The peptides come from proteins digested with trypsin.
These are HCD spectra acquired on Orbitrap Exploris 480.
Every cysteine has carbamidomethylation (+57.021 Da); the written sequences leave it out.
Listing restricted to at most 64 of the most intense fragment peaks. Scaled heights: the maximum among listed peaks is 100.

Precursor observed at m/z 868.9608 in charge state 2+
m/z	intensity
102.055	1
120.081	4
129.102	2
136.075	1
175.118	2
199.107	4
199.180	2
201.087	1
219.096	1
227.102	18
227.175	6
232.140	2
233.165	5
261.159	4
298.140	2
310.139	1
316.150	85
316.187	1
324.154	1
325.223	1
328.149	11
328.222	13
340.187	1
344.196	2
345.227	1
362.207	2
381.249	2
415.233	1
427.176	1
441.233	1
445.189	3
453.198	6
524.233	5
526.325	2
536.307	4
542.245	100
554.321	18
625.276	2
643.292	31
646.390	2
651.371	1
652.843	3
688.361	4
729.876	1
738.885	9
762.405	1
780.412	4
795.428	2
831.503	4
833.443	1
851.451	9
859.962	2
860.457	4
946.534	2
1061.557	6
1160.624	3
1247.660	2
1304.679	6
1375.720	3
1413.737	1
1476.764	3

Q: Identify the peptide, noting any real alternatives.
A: {"FLTAGSVDDGKSTLIGR": "99%"}

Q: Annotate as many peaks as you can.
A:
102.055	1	unknown
120.081	4	imm(F)
129.102	2	unknown
136.075	1	unknown
175.118	2	y1
199.107	4	unknown
199.180	2	unknown
201.087	1	unknown
219.096	1	unknown
227.102	18	unknown
227.175	6	unknown
232.140	2	y2
233.165	5	a2
261.159	4	b2
298.140	2	unknown
310.139	1	unknown
316.150	85	unknown
316.187	1	unknown
324.154	1	unknown
325.223	1	unknown
328.149	11	unknown
328.222	13	unknown
340.187	1	unknown
344.196	2	b3-H2O
345.227	1	y3
362.207	2	b3
381.249	2	unknown
415.233	1	b4-H2O
427.176	1	unknown
441.233	1	unknown
445.189	3	unknown
453.198	6	unknown
524.233	5	unknown
526.325	2	unknown
536.307	4	unknown
542.245	100	unknown
554.321	18	unknown
625.276	2	unknown
643.292	31	unknown
646.390	2	y6
651.371	1	unknown
652.843	3	y13^2
688.361	4	y14^2
729.876	1	y15-H2O^2
738.885	9	y15^2
762.405	1	unknown
780.412	4	unknown
795.428	2	y16^2
831.503	4	y8
833.443	1	unknown
851.451	9	unknown
859.962	2	parent-H2O^2
860.457	4	parent-NH3^2
946.534	2	y9
1061.557	6	y10
1160.624	3	y11
1247.660	2	y12
1304.679	6	y13
1375.720	3	y14
1413.737	1	unknown
1476.764	3	y15

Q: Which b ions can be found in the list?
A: b2 and b3.

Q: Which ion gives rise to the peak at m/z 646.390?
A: m/z 646.390 is due to y6, that is, the last 6 residues (STLIGR), charge 1+.

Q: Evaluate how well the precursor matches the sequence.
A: Compared with the calculated m/z (868.9625), the error amounts to -2.0 ppm.

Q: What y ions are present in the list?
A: y1, y2, y3, y6, y8, y9, y10, y11, y12, y13, y14, y15 and y16.